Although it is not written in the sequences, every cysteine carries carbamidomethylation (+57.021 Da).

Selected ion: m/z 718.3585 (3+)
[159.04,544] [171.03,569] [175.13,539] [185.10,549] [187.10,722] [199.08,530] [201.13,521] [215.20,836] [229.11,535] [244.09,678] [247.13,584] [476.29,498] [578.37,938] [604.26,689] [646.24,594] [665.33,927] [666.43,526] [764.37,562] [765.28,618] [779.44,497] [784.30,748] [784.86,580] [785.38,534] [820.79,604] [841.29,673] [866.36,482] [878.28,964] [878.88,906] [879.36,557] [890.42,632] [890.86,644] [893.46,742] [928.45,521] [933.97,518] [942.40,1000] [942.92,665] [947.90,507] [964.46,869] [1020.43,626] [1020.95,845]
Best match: LGVQDLFNSSKADLSGMSGAR
Estimated confidence: secure, 99%
Alternative assignments: n/a
Modified residues: none
Error: -2.1 ppm
Explained intensity: 32%
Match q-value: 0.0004
From protein: Leukocyte elastase inhibitor (SERPINB1, P30740)
Protein's organism: Homo sapiens
Peak annotations:
[159.04,544][unassigned] [171.03,569][unassigned] [175.13,539][y1] [185.10,549][unassigned] [187.10,722][unassigned] [199.08,530][unassigned] [201.13,521][unassigned] [215.20,836][unassigned] [229.11,535][unassigned] [244.09,678][unassigned] [247.13,584][unassigned] [476.29,498][unassigned] [578.37,938][y6] [604.26,689][unassigned] [646.24,594][unassigned] [665.33,927][y7] [666.43,526][y7 13C] [764.37,562][y15 2+] [765.28,618][unassigned] [779.44,497][unassigned] [784.30,748][unassigned] [784.86,580][unassigned] [785.38,534][unassigned] [820.79,604][y16 2+] [841.29,673][unassigned] [866.36,482][unassigned] [878.28,964][unassigned] [878.88,906][y17 2+] [879.36,557][unassigned] [890.42,632][unassigned] [890.86,644][unassigned] [893.46,742][y9] [928.45,521][unassigned] [933.97,518][unassigned] [942.40,1000][y18 2+] [942.92,665][unassigned] [947.90,507][unassigned] [964.46,869][y10] [1020.43,626][unassigned] [1020.95,845][y20 2+]

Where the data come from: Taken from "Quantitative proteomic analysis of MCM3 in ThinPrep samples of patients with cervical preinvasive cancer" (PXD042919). The origin of the sample is Homo sapiens. The proteins were cleaved with trypsin. Low-resolution MS/MS; allow 0.5 m/z on fragment masses.